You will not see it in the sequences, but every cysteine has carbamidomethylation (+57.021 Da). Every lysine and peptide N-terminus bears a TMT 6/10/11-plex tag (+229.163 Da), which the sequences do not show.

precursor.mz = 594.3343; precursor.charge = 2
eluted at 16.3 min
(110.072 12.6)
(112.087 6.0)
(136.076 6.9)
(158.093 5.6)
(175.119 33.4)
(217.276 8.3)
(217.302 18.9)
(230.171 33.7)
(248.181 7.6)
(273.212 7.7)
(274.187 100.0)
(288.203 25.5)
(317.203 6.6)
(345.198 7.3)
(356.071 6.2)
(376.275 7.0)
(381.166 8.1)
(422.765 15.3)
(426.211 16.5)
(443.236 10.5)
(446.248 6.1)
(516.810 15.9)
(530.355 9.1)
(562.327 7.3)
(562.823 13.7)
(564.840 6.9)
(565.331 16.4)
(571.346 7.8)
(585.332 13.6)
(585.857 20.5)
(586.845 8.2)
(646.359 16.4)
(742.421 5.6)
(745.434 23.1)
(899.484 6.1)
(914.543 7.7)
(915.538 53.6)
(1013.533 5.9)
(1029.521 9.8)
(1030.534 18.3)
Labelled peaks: 175.119: y1 +R, 443.236: y4 +PGN, 742.421: y7 +TVV, 317.203: b1 +S, 446.248: b2 +E, 646.359: b4 +TV, 745.434: b5 +V, 1013.533: b8 +PGN, 158.093: y1-NH3, 426.211: y4-NH3, 585.332: prec-H2O(2+), 112.087: immonium R-NH3, 230.171: whole tag
Peptide call: SETVVPGNR (near certain, 99%)
Mods: only the fixed ones | Precursor error: +2.7 ppm | Backbone bonds with an ion: 5 of 8 | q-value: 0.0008 | Protein match: PHD finger protein 1 (Phf1, A0ABK0KW73) | Protein positions: 95-103 | Residues whose order the peaks leave open: T3-V4, P6-N8

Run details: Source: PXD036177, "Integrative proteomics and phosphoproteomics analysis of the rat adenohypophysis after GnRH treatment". The biological material was derived from Rattus norvegicus. Experimental condition: material: adenohypophysis; multiplexed conditions: negative control and GnRH (gonadorelin) treated. Proteolysis was carried out with trypsin. Mass spectrometer Q Exactive HF, fragmentation HCD.